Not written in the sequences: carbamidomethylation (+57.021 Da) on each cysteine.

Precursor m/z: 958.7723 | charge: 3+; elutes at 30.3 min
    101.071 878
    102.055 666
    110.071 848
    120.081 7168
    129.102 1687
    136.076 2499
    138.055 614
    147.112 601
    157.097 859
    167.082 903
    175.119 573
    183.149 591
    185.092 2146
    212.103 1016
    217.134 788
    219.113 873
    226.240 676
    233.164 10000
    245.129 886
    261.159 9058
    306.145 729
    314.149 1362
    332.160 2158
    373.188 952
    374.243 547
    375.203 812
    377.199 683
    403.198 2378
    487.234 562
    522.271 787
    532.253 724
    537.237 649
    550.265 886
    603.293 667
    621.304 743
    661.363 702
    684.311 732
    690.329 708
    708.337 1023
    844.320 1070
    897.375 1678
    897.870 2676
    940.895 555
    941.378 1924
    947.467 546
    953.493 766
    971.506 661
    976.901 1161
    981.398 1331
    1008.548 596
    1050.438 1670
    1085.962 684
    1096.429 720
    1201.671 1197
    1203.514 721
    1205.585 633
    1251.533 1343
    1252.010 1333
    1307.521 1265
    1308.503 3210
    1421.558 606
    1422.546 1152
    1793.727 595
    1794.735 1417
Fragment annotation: y_1+ at 147.11, y_3+ at 377.20, y_4+ at 537.24, y_5+ at 684.31, y_6+ at 844.32, y_7+ at 981.40, y_10+ at 1307.52, y_11+ at 1421.56, y_14+ at 1793.73, y_14++ at 897.38, y_15++ at 940.90, b_2+ at 261.16, b_3+ at 374.24, y_1-H2O+ at 129.10, a_2+ at 233.16, int PS-CO at 157.10, int PS-H2O at 167.08, int PS at 185.09, int NP at 212.10, int PF-CO at 217.13, int FA at 219.11, int PF at 245.13, int SFA at 306.15, int PSF-H2O at 314.15, int PSF at 332.16, int PFQ at 373.19, int PSFA at 403.20, int PFQN at 487.23, int PSFAF at 550.27, int PSFAFA at 621.30, imm. Q at 101.07, imm. E at 102.06, imm. H at 110.07, imm. F at 120.08, y_14++ isotope at 897.87
Likeliest peptide: FILPSFAFASPFQNPDNHCFCTEK
Chance of being right: 99%
Modifications: only the fixed ones
Chemical formula: C132H184N32O37S2
Theoretical neutral mass: 2873.2942 Da
Share of listed intensity explained: 67%
Cleavages seen: 12 of 23
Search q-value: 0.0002
Observed mass: 2873.295 Da
Order taken from the database: F1-I2, P4-A9, P11-Q13, P15-N17, T22-E23

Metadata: Digest: trypsin. The spectra were recorded on Orbitrap Exploris 480.